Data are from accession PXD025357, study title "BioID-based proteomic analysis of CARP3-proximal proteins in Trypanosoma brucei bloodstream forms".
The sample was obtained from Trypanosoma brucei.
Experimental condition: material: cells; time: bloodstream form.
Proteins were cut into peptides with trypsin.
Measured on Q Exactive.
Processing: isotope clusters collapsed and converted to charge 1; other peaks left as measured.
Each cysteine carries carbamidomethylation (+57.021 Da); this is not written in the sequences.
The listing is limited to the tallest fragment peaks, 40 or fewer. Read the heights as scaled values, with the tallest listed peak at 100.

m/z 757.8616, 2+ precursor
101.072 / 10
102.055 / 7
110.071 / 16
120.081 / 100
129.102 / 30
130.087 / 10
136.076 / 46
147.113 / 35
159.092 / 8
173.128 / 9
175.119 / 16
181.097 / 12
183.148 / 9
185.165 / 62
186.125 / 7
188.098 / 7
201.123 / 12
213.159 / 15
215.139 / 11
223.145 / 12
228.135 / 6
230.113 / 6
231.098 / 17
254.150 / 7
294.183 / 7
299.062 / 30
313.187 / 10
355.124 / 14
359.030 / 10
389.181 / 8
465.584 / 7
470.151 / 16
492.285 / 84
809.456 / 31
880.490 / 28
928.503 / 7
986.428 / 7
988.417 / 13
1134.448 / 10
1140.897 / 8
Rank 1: EENDFAGFLPTFK, probability 0.90
PTMs: none
Chemical formula: C71H99N15O22
Calculated mass: 1513.7089 Da
Error: -0.2 ppm
Matched intensity: 50%
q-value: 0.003
Source protein: carboxypeptidase Taq (Tb11.02.0100, Q386R0)
Species: Trypanosoma brucei
Precursor neutral mass: 1513.709 Da
Peak annotations:
m/z 147.113: y1
m/z 294.183: y2
m/z 492.285: y4
m/z 809.456: y7
m/z 880.490: y8
m/z 129.102: y1-H2O
m/z 130.087: y1-NH3
m/z 355.124: b3-H2O
m/z 470.151: b4-H2O
m/z 102.055: a1
m/z 231.098: a2
m/z 120.081: imm(F)